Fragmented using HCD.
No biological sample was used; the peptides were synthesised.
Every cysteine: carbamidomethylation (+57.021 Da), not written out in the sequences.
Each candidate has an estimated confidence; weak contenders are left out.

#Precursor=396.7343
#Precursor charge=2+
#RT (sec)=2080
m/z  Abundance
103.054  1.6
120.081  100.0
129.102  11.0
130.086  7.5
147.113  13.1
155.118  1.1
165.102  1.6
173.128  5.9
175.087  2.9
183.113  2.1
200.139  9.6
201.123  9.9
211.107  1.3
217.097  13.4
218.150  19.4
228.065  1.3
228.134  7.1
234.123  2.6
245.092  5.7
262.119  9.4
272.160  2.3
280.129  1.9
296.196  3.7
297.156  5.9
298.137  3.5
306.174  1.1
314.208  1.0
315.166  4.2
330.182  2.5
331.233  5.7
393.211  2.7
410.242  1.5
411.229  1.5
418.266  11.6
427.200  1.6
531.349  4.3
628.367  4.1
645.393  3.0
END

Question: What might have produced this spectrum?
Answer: FNISLAK
Confidence: near certain, 99%
Other possibilities: none in contention

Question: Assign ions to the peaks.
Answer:
120.08 F immonium
129.10 y1-H2O
130.09 y1-NH3
147.11 y1
200.14 y2-H2O
201.12 y2-NH3
218.15 y2
228.13 internal-NI
234.12 a2
245.09 b2-NH3
262.12 b2
272.16 internal-SLA
297.16 internal-NIS-H2O
314.21 y3-NH3
315.17 internal-NIS
331.23 y3
418.27 y4
531.35 y5
628.37 y6-NH3
645.39 y6

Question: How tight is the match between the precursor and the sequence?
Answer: That is an error of -0.1 ppm, since the calculated m/z is 396.7343.

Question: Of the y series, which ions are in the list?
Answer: y1, y2, y3, y4, y5 and y6.

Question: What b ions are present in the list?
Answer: b2.